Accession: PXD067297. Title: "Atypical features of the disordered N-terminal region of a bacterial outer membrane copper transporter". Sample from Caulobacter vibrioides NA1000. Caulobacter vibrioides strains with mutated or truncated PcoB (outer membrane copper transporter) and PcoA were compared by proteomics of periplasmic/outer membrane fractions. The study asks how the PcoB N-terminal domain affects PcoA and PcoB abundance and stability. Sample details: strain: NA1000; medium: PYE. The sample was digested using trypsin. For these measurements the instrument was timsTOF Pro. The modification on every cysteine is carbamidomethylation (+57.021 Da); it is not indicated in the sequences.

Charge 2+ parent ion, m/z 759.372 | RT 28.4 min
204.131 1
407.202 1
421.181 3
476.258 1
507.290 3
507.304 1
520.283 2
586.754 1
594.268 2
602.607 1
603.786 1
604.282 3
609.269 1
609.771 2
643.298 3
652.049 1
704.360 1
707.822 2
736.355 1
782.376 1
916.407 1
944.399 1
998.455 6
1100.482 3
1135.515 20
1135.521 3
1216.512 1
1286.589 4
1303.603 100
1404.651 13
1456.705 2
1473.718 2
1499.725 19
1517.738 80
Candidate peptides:
  ITPAHDFNDFGVGK (99%)
Modified residues: none
Backbone bonds with an ion: 8 of 13
Source protein: Valine--tRNA ligase (valS, Q9A8N3)
Residues: 293-306
Taxon: Caulobacter vibrioides
Identified fragments: 204.131 y2; 407.202 int TPAH; 421.181 int PAHD; 507.290 y5; 520.283 b5; 603.786 y11 2+; 643.298 y12-H2O 2+; 736.355 y7; 782.376 b7; 998.455 y9; 1135.515 y10; 1286.589 y12-NH3; 1303.603 y12; 1404.651 y13; 1517.738 precursor